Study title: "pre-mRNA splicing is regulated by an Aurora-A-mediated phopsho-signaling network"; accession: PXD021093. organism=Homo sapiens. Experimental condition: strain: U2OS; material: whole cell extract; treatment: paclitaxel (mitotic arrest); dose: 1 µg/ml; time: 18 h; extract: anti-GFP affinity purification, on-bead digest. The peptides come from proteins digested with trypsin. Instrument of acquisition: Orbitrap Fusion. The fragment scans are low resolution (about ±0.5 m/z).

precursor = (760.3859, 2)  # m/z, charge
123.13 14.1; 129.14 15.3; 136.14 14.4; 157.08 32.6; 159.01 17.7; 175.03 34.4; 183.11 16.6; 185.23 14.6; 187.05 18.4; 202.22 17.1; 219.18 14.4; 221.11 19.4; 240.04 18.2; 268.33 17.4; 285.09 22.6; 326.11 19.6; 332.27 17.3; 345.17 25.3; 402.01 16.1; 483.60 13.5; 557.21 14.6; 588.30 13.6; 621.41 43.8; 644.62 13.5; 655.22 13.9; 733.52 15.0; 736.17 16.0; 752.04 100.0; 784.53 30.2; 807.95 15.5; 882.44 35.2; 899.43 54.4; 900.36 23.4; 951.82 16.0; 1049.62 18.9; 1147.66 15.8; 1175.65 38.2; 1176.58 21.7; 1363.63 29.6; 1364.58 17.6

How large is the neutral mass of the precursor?
Taking the proton mass 1.00728 off the m/z and then multiplying by 2 gives 1518.757 Da.

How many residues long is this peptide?
Residues: 12.

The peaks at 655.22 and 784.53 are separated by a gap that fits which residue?
The two peaks differ by 129.31; this matches glutamate (E), residue mass 129.04.

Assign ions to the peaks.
[(175.03, "y1"), (345.17, "y3"), (621.41, "y5"), (736.17, "y6"), (1049.62, "y9"), (1363.63, "y11"), (285.09, "b2"), (655.22, "b5"), (784.53, "b6"), (899.43, "b7"), (1175.65, "b9"), (588.30, "b9 2+"), (157.08, "y1-H2O"), (882.44, "b7-NH3"), (129.14, "a1"), (159.01, "Imm-W"), (900.36, "b7 M+1"), (1176.58, "b9 M+1"), (1364.58, "y11 M+1")]

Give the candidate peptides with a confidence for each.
{"RQWALEDFEIGR": "confident"}

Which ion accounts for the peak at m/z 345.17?
m/z: 345.17 | Ion: y3 | Description: the last 3 residues (IGR), charge 1+

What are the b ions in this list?
b2, b5, b6, b7 and b9.